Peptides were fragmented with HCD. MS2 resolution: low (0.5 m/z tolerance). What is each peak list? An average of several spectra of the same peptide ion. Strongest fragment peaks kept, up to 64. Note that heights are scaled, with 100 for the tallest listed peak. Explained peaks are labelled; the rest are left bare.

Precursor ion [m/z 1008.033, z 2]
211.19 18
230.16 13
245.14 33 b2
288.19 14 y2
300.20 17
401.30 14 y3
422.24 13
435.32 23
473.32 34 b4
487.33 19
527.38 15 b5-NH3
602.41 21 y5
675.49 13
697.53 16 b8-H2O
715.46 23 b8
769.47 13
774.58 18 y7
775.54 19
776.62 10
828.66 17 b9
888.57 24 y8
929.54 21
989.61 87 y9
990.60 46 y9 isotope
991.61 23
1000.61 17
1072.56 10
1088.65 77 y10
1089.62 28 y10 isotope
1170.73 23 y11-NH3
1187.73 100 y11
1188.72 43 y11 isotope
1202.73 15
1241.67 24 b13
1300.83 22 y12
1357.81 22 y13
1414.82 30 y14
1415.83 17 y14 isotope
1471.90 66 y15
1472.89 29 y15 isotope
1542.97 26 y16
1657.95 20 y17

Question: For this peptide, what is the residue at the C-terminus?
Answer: The residue is arginine (R).

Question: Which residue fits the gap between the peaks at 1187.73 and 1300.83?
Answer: The gap is 113.10, which matches leucine or isoleucine (L/I), residue mass 113.08.

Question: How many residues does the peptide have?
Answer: The peptide is 20 residues long.

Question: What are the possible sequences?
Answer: MLLDAGGGIVVTNDGNSILR - 99%

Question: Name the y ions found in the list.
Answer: y2, y3, y5, y7, y8, y9, y10, y11, y12, y13, y14, y15, y16 and y17.

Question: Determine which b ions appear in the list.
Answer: b2, b4, b8, b9 and b13.

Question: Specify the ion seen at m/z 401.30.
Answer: For m/z 401.30, the assignment is y3: the last 3 residues (ILR), charge 1+.